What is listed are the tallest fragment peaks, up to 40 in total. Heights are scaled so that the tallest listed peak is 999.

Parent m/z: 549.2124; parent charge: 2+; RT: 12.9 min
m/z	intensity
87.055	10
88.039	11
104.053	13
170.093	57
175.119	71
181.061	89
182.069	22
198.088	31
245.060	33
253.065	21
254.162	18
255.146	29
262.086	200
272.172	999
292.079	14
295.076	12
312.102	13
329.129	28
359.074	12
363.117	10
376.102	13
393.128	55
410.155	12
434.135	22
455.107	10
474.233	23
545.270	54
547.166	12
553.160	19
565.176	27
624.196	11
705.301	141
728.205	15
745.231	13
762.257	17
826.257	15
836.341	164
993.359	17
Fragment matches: a1+ at 87.055; imm. D at 88.039; imm. M at 104.053; y1+ at 175.119; b2-CH4SO+ at 198.088; b2-NH3+ at 245.060; y2-H2O+ at 254.162; y2-NH3+ at 255.146; b2+ at 262.086; y2+ at 272.172; internal MC[+57.0215] at 292.079; b3-CH4SO+ at 329.129; internal MC[+57.0215]A at 363.117; b3-NH3+ at 376.102; b3+ at 393.128; internal C[+57.0215]ASD at 434.135; y4+ at 474.233; y5+ at 545.270; b4+ at 553.160; b5+ at 624.196; y6+ at 705.301; b7-CH4SO+ at 762.257; b7+ at 826.257; y7+ at 836.341
First choice: NM[+15.9949]MC[+57.0215]ASDPR
Confidence: 99%
Precursor error: +0.2 ppm; Matched intensity: 86%; Cleavages seen: 6 of 8; Precursor neutral mass: 1096.410 Da; Order not fixed by the main ion series: N1-M2, S6-D7

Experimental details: Sample: Toxoplasma gondii ME49. Recorded for this sample: strain: ME49; extract: in-gel tryptic digest. Enzyme used for proteolysis: trypsin. The data come from Orbitrap Eclipse.